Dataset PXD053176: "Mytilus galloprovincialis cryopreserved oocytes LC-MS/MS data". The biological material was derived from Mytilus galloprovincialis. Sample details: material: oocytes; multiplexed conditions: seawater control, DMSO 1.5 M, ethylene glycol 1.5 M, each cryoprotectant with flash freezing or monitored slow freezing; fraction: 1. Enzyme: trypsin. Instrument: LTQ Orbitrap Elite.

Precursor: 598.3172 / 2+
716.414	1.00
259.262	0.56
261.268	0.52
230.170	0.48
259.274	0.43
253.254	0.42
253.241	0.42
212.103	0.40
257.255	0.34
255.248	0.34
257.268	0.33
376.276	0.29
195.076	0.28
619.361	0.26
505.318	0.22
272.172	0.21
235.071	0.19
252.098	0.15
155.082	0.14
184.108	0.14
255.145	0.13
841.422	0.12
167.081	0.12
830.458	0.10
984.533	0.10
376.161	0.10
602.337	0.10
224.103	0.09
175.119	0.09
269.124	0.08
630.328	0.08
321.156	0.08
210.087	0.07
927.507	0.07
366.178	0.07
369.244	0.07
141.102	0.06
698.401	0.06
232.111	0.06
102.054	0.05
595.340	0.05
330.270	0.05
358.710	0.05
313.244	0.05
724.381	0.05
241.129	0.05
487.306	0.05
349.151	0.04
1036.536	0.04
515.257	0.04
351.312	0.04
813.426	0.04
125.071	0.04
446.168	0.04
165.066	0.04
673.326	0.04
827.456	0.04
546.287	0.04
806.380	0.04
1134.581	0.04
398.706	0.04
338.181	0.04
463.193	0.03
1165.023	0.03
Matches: {"NPGPNPNEK[+229.1629]": "confident"}
PTMs: a TMT 6/10/11-plex tag on K9
Calculated mass: 1194.6196 Da
Share of listed intensity explained: 42%
Bond coverage: 7 of 8
Protein match: Far upstream element-binding protein (MGAL_10B027877, A0A8B6FWW3)
Location: 460-468
Annotated peaks: 102.054 imm E; 184.108 a2; 195.076 b2-17; 212.103 b2; 230.170 intact tag; 241.129 a3; 252.098 b3-17; 269.124 b3; 338.181 a4; 349.151 b4-17; 358.710 y4^2; 366.178 b4; 376.276 y1; 463.193 b5-17; 487.306 y2-18; 505.318 y2; 602.337 y3-17; 619.361 y3; 698.401 y4-18; 716.414 y4; 813.426 y5-17; 830.458 y5; 927.507 y6; 984.533 y7